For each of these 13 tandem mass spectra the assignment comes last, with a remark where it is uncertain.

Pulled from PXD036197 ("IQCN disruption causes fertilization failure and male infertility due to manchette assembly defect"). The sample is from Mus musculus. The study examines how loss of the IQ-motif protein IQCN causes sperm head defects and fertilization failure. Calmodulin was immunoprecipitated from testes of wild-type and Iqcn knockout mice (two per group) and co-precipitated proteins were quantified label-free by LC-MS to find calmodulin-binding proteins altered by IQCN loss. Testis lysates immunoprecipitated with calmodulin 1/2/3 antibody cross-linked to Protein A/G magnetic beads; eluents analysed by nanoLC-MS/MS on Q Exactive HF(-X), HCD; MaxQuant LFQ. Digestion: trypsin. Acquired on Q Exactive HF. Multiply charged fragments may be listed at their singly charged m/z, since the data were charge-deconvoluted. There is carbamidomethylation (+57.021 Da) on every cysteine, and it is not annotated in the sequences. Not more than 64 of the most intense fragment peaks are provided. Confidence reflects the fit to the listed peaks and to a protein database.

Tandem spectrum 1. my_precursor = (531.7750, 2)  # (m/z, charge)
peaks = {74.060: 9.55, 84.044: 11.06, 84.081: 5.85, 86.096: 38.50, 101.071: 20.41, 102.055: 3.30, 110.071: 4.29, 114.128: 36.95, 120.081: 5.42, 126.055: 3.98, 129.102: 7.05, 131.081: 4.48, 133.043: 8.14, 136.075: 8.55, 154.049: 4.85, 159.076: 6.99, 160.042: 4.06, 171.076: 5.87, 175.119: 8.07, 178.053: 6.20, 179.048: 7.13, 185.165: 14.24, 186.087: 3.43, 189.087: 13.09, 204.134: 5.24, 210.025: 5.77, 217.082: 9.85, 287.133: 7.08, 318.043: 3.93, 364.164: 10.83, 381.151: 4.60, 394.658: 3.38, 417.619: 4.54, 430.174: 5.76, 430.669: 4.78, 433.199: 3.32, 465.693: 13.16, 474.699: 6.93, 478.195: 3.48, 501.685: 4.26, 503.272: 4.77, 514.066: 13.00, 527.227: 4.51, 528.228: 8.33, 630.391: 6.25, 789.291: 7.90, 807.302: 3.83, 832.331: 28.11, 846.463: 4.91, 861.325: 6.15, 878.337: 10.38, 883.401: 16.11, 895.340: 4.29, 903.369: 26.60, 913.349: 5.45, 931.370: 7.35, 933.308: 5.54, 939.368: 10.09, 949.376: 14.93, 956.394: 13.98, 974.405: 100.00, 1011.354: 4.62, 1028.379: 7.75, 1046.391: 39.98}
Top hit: SETDTQLIR [highly likely, 90%]
Precursor error: +0.1 ppm
Cleavages seen: 3 of 8
Labelled peaks: y(1) 175.119 | y(5) 630.391 | y(7) 846.463 | b(2) 217.082 | a(2) 189.087 | imm(T) 74.060 | imm(E-H2O) 84.044 | imm(L/I) 86.096 | imm(Q) 101.071 | imm(E) 102.055

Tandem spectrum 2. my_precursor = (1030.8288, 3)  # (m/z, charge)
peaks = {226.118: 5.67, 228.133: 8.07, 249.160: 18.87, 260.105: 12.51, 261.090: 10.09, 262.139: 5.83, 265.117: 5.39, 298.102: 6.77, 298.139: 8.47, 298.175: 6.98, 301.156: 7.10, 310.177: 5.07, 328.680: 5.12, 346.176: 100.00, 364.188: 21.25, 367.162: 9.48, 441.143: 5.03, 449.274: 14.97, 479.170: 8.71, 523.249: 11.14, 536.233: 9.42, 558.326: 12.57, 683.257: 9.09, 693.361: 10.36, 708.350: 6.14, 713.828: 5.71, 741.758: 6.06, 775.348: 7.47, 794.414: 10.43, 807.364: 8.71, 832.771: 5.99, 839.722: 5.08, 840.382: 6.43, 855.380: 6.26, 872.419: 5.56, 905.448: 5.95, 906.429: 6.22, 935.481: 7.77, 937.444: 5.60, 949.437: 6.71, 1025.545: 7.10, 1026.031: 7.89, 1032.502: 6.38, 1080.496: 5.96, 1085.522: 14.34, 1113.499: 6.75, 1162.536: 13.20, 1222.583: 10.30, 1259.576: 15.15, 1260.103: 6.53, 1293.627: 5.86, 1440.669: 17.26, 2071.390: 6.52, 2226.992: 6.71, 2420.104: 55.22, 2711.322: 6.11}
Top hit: VTYIPPPPPEDEDSIFAHYQTGINFDK [highly likely, 90%]
Precursor error: -0.4 ppm
Cleavages seen: 11 of 26
Labelled peaks: y(2) 262.139 | y(4) 523.249 | y(6) 693.361 | y(7) 794.414 | y(9) 1085.522 | y(10) 1222.583 | y(11) 1293.627 | y(12) 1440.669 | y(19)++ 1113.499 | y(21) 2420.104 | b(3) 364.188 | y(8)-NH3 905.448 | b(3)-H2O 346.176 | IN internal 228.133 | TY internal 265.117 | PPPED internal 536.233

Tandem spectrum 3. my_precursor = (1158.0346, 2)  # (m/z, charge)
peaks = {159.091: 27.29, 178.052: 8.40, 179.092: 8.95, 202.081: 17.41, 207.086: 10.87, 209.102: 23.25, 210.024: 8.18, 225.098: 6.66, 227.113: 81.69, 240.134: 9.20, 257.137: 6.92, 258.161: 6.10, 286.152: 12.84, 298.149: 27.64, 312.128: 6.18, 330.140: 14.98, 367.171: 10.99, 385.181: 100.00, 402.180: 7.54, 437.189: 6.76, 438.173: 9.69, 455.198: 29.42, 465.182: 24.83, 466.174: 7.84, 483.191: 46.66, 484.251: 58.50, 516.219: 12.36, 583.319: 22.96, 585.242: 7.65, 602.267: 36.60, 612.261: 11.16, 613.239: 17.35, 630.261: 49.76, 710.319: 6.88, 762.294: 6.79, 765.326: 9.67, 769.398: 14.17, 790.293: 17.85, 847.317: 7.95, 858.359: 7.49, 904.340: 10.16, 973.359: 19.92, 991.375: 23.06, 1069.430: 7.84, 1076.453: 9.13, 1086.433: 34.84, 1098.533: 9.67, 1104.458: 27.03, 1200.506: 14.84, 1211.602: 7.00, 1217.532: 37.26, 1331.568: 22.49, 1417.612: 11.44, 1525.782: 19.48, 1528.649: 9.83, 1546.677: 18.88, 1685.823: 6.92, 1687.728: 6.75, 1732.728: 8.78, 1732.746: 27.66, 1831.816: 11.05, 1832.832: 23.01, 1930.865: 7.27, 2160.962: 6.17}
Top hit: ERVNEAEMEEIYEFAATQR [about even, 60%] or anything else [about even, 40%]
Labelled peaks: y(16) 1930.865 | b(2) 286.152 | b(10) 1217.532 | b(10)-NH3 1200.506 | a(2) 258.161

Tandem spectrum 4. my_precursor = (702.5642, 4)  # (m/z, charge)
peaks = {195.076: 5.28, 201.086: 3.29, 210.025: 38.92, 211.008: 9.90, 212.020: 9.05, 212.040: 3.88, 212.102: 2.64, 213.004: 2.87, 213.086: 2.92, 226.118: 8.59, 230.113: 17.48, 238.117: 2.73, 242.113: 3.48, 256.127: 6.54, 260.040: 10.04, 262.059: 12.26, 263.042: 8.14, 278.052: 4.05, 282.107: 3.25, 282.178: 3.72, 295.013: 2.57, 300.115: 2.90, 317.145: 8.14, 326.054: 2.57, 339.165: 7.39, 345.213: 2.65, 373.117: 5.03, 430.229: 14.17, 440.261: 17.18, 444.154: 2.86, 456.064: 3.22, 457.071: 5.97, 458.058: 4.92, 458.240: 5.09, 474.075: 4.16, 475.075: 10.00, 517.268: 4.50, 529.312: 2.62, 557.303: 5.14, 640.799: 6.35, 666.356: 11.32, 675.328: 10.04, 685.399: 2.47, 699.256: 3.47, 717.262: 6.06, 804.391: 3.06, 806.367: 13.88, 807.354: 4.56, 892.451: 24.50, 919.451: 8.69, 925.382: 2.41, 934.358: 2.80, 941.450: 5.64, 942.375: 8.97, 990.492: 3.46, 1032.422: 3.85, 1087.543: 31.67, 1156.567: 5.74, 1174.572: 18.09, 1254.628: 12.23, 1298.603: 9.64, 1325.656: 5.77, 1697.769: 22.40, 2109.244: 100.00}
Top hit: AETDQGDPQPAPCDAPAGHPEPEPPAR [highly likely, 90%]
Precursor error: +0.9 ppm
Cleavages seen: 9 of 26
Labelled peaks: y(4) 440.261 | y(6) 666.356 | y(8) 892.451 | y(12) 1254.628 | y(13) 1325.656 | y(16) 1697.769 | b(2) 201.086 | b(7) 717.262 | b(9) 942.375 | b(7)-H2O 699.256

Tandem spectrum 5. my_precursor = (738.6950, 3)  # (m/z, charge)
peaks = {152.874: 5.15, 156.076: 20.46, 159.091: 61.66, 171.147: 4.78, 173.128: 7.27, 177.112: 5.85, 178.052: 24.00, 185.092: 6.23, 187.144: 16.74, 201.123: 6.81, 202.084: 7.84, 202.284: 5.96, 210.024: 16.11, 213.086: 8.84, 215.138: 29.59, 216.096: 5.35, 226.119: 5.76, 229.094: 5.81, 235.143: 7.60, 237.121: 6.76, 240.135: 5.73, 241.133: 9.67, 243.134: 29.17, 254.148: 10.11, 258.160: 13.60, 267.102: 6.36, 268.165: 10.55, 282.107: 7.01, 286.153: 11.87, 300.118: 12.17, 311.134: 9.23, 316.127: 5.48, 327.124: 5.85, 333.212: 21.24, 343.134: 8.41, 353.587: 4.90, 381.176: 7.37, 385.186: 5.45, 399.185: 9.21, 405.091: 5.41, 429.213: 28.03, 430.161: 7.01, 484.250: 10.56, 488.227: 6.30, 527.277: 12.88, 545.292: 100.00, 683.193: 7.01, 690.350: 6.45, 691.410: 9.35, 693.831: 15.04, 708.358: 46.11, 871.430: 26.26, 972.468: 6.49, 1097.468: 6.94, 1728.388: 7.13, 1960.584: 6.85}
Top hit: LEWVATISGGGGNTYYPDSVK [highly likely, 90%]
Precursor error: -0.4 ppm
Cleavages seen: 7 of 20
Labelled peaks: y(3) 333.212 | y(5) 545.292 | y(6) 708.358 | y(7) 871.430 | y(8) 972.468 | b(2) 243.134 | b(3) 429.213 | y(5)-H2O 527.277 | y(6)-H2O 690.350 | a(2) 215.138 | IS-CO internal 173.128 | PD-CO internal 185.092 | IS internal 201.123 | SGG internal 202.084 | PD internal 213.086 | NT internal 216.096 | GGN internal 229.094 | WV-CO internal 258.160 | PDS-H2O internal 282.107 | WV internal 286.153 | PDS internal 300.118 | EW internal 316.127 | PDSV internal 399.185 | imm(W) 159.091

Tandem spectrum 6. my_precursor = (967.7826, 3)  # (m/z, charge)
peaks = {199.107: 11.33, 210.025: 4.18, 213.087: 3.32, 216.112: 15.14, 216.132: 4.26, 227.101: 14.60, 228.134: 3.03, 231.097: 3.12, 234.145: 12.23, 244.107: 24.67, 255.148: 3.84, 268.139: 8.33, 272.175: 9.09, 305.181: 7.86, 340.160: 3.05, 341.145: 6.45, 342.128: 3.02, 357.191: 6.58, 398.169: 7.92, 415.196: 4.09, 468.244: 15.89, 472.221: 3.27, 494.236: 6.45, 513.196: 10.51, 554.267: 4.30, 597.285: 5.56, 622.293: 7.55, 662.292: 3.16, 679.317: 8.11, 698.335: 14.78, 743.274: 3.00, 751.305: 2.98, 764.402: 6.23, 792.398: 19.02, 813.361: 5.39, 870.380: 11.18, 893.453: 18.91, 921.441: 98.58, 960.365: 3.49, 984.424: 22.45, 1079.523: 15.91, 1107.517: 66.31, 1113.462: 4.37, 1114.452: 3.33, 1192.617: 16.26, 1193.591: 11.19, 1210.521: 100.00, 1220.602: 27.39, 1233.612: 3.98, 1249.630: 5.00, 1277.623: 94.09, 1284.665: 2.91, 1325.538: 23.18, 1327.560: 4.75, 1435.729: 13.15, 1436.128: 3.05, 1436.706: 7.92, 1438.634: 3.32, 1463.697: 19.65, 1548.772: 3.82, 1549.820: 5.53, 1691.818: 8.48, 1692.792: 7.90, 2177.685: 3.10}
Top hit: [-17.0265]-QRPEQGLEWIGWIDPENGDTEYASK [almost certain, 99%]
Precursor error: +0.2 ppm
Cleavages seen: 21 of 24
Labelled peaks: y(2) 234.145 | y(3) 305.181 | y(4) 468.244 | y(5) 597.285 | y(6) 698.335 | y(7) 813.361 | y(8) 870.380 | y(9) 984.424 | y(10) 1113.462 | y(11) 1210.521 | y(12) 1325.538 | y(13) 1438.634 | b(2) 268.139 | b(4) 494.236 | b(5) 622.293 | b(6) 679.317 | b(6)++ 340.160 | b(7) 792.398 | b(8) 921.441 | b(9) 1107.517 | b(9)++ 554.267 | b(10) 1220.602 | b(11) 1277.623 | b(12) 1463.697 | b(14) 1691.818 | y(2)-H2O 216.132 | b(6)-NH3 662.292 | a(7) 764.402 | a(9) 1079.523 | a(11) 1249.630 | PE-CO internal 199.107 | DP internal 213.087 | GW-CO internal 216.112 | PE internal 227.101 | TE internal 231.097 | GW internal 244.107 | PEN internal 341.145 | DPE internal 342.128 | WIG internal 357.191 | PENG internal 398.169 | WID internal 415.196 | GWID internal 472.221 | PENGD internal 513.196

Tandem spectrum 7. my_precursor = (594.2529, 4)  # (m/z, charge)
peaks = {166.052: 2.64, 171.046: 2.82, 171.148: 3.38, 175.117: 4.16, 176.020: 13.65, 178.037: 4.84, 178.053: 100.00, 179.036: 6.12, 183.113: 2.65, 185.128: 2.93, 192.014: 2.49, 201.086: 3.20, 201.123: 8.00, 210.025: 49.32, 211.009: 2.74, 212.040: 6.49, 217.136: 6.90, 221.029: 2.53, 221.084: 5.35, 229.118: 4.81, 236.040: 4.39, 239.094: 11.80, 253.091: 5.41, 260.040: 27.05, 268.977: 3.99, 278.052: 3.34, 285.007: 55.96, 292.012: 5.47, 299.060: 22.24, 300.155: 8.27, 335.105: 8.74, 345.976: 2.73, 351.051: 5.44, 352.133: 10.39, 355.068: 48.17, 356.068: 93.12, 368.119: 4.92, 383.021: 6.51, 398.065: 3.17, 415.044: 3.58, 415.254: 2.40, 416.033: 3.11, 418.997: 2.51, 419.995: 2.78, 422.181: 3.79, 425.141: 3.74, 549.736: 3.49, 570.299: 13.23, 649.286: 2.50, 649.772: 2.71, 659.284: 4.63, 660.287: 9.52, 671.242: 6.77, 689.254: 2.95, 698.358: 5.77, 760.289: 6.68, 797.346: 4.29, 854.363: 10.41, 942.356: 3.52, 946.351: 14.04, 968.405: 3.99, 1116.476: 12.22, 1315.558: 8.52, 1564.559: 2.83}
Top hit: DHDGYTAADLAEFNGHTHCSR [highly likely, 90%]
Precursor error: -0.2 ppm
Cleavages seen: 13 of 20
Labelled peaks: y(1) 175.117 | y(3) 422.181 | y(5) 660.287 | y(6) 797.346 | y(7) 854.363 | y(8) 968.405 | y(11) 1315.558 | b(2) 253.091 | b(3) 368.119 | b(4) 425.141 | b(6) 689.254 | b(7) 760.289 | b(9) 946.351 | y(11)-NH3++ 649.772 | b(6)-H2O 671.242

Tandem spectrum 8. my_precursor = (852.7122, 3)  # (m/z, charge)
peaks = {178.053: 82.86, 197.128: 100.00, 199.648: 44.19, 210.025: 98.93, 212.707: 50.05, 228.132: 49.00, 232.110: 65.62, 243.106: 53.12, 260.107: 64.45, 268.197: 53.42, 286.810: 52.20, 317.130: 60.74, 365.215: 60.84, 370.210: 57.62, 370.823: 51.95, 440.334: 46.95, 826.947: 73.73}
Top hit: RDSCGGGAFETQENWERLSDGGK [about even, 60%] or anything else [about even, 40%]
Labelled peaks: y(5)++ 232.110 | b(4)++ 260.107 | b(6)++ 317.130

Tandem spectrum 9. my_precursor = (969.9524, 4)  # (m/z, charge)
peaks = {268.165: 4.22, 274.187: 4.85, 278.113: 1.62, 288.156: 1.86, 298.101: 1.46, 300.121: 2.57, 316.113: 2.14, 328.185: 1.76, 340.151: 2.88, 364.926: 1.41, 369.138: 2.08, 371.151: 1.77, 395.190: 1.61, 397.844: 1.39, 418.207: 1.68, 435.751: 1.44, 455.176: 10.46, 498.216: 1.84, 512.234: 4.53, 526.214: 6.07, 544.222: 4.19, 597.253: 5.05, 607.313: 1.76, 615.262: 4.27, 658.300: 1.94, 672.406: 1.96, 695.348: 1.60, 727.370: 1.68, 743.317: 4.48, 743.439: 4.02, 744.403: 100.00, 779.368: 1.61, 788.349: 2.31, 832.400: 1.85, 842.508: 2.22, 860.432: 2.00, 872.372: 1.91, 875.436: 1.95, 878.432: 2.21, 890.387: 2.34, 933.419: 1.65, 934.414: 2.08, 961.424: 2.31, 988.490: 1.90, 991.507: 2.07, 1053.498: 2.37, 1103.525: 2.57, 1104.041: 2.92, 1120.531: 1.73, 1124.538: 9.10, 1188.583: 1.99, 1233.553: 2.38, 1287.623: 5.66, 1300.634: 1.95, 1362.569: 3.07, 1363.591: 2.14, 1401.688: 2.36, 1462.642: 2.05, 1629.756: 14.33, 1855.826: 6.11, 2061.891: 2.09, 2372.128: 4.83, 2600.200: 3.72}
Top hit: EVEDAAQFATTDPEPAVEDIANYLYHQDPPFEVR [highly likely, 90%]
Precursor error: +0.1 ppm
Cleavages seen: 9 of 33
Labelled peaks: y(2) 274.187 | y(6) 744.403 | y(9) 1124.538 | y(17)++ 1053.498 | b(5) 544.222 | b(6) 615.262 | b(7) 743.317 | b(8) 890.387 | b(9) 961.424 | y(6)-NH3 727.370 | b(3)-H2O 340.151 | b(4)-H2O 455.176 | b(5)-H2O 526.214 | b(6)-H2O 597.253 | b(8)-H2O 872.372 | PAV internal 268.165 | NY internal 278.113 | EDA-H2O internal 298.101 | EDA internal 316.113 | PEPA internal 395.190 | AAQF internal 418.207 | PAVED internal 512.234

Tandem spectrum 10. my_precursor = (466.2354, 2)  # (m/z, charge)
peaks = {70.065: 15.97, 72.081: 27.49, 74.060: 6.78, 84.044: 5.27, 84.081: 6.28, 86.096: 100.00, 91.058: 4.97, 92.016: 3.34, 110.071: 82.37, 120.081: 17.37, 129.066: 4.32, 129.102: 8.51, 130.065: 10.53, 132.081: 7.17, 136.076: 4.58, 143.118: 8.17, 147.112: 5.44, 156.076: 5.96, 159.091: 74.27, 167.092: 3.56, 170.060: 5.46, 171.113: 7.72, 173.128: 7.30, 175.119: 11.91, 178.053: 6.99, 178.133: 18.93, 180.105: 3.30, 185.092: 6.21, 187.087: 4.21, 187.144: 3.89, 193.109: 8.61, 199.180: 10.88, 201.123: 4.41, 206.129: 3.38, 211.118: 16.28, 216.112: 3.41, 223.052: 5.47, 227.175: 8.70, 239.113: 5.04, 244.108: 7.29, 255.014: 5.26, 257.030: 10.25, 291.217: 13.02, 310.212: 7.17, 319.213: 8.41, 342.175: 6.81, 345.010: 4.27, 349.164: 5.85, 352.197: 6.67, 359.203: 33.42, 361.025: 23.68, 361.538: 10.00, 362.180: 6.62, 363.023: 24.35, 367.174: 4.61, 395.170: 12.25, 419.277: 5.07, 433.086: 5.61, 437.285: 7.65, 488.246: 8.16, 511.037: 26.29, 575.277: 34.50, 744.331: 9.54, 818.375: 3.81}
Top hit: LGWSEPSR [almost certain, 99%]
Precursor error: +0.3 ppm
Cleavages seen: 6 of 7
Labelled peaks: y(1) 175.119 | y(3) 359.203 | y(4) 488.246 | y(5) 575.277 | y(7) 818.375 | b(2) 171.113 | y(3)-NH3 342.175 | y(6)-NH3 744.331 | a(2) 143.118 | imm(P) 70.065 | imm(E-H2O) 84.044 | imm(L/I) 86.096 | imm(W) 159.091

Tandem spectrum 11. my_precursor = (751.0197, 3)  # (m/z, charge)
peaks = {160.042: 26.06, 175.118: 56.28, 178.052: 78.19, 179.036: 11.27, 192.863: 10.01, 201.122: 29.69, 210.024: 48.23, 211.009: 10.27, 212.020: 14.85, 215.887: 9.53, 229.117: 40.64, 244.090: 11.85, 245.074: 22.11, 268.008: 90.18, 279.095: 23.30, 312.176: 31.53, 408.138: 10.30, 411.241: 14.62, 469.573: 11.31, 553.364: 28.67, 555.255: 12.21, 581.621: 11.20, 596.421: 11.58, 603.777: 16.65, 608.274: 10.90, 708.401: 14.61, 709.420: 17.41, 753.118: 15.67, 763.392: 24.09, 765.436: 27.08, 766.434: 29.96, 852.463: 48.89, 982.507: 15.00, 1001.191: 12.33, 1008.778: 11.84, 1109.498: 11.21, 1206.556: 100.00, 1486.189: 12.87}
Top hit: VELNDQFAQPSSGDGHSGLHR [highly likely, 90%]
Precursor error: -1.8 ppm
Cleavages seen: 6 of 20
Labelled peaks: y(1) 175.118 | y(2) 312.176 | y(7) 763.392 | y(11) 1109.498 | y(11)++ 555.255 | y(12) 1206.556 | y(12)++ 603.777 | b(2) 229.117 | a(2) 201.122

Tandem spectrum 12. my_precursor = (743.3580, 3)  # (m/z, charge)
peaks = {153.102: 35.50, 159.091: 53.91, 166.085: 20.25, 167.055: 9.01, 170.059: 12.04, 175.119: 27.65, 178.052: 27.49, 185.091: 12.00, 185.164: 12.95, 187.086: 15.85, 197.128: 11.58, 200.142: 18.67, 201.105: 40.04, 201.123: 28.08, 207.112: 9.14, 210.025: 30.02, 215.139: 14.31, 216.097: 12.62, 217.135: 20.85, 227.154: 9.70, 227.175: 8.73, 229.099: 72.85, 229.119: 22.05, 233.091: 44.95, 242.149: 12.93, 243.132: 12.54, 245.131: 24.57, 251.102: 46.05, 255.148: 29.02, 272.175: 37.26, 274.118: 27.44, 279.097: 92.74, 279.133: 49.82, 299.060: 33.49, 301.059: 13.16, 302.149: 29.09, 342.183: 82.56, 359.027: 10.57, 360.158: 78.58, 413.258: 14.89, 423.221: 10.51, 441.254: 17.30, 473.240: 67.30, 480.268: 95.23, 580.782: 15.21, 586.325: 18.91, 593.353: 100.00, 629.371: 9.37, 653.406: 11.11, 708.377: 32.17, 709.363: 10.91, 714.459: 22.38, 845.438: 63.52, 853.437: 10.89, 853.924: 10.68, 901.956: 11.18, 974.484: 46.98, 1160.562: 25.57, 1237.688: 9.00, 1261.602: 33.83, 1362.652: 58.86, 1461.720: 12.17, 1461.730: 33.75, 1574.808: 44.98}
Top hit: YDFPMLVTTWEHDLPAHR [almost certain, 99%]
Precursor error: +0.0 ppm
Cleavages seen: 14 of 17
Labelled peaks: y(1) 175.119 | y(4) 480.268 | y(5) 593.353 | y(6) 708.377 | y(7) 845.438 | y(7)++ 423.221 | y(8) 974.484 | y(9) 1160.562 | y(9)++ 580.782 | y(10) 1261.602 | y(11) 1362.652 | y(12) 1461.720 | y(13) 1574.808 | y(14)++ 853.437 | y(15)++ 901.956 | b(2) 279.097 | a(2) 251.102 | PM-CO internal 201.105 | VT internal 201.123 | FP-CO internal 217.135 | PM internal 229.099 | DL internal 229.119 | FP internal 245.131 | PML internal 342.183 | DFP internal 360.158 | PMLV internal 441.254 | imm(W) 159.091

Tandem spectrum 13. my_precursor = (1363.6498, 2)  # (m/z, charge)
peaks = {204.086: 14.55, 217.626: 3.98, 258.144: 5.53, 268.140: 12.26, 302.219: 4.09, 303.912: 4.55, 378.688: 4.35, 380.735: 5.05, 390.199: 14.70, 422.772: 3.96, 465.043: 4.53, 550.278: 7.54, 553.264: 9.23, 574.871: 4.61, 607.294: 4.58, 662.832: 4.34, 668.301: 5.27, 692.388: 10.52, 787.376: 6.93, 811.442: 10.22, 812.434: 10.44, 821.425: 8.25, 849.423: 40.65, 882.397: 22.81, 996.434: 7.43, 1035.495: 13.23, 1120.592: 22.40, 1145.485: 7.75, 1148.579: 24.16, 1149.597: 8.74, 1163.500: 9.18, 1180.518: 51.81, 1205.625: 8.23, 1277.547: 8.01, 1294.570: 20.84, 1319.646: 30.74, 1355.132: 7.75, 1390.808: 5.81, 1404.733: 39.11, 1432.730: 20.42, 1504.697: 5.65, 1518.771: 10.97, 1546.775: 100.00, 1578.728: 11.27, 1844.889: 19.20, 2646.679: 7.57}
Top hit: [-17.0265]-QRPGQGLEWIGNINPSNGGTNYNEK [almost certain, 99%]
Precursor error: +0.2 ppm
Cleavages seen: 14 of 24
Labelled peaks: y(3) 390.199 | y(4) 553.264 | y(8) 882.397 | y(9) 996.434 | y(11) 1180.518 | y(12) 1294.570 | y(15) 1578.728 | b(2) 268.140 | b(5) 550.278 | b(6) 607.294 | b(8) 849.423 | b(9) 1035.495 | b(10) 1148.579 | b(11) 1205.625 | b(12) 1319.646 | b(13) 1432.730 | b(14) 1546.775 | b(17) 1844.889 | y(2)-H2O 258.144 | y(11)-NH3 1163.500 | y(12)-NH3 1277.547 | a(8) 821.425 | a(10) 1120.592 | a(13) 1404.733 | a(14) 1518.771 | precursor-NH3++ 1355.132